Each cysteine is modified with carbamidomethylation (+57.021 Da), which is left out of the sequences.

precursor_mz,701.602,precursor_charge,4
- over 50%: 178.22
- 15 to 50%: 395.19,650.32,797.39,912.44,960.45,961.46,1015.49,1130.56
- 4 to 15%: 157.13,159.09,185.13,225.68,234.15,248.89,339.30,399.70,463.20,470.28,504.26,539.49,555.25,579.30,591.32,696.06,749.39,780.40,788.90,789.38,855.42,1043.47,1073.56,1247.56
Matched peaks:
- y2, 234.15
- y6, 650.32
- y7, 797.39
- y8, 960.45
- y10, 1130.56
- y13++, 788.90
- b2, 185.13
- a2, 157.13
- APPE internal, 395.19
- FGK(gg)G internal, 504.26
- PPEAPV internal, 591.32
- y8 isotope, 961.46
ID: IAPPEAPVTGYMFGK(gg)GIYFADMVSK 90%
PTMs: a diglycine remnant of ubiquitin on K15
Chemical formula: C130H195N29O36S2
Theoretical neutral mass: 2802.3761 Da
Share of listed intensity explained: 42%
Bond coverage: 7 of 24
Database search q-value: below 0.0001
From protein: Poly [ADP-ribose] polymerase 1 (PARP1, P09874)
Taxon: Homo sapiens

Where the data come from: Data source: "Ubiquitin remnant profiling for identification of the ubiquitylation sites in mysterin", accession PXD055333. Sample origin: Homo sapiens. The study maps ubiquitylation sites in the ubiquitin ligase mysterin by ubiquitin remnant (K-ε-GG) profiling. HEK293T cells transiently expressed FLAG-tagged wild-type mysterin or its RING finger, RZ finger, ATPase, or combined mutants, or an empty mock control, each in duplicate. Sample conditions: strain: HEK293T; material: cells; genotype: mysterin RING finger mutant (H4014N) overexpression; extract: K-ε-GG ubiquitin remnant peptide enrichment. Protease: trypsin. Which instrument and fragmentation? Orbitrap Fusion Lumos and HCD.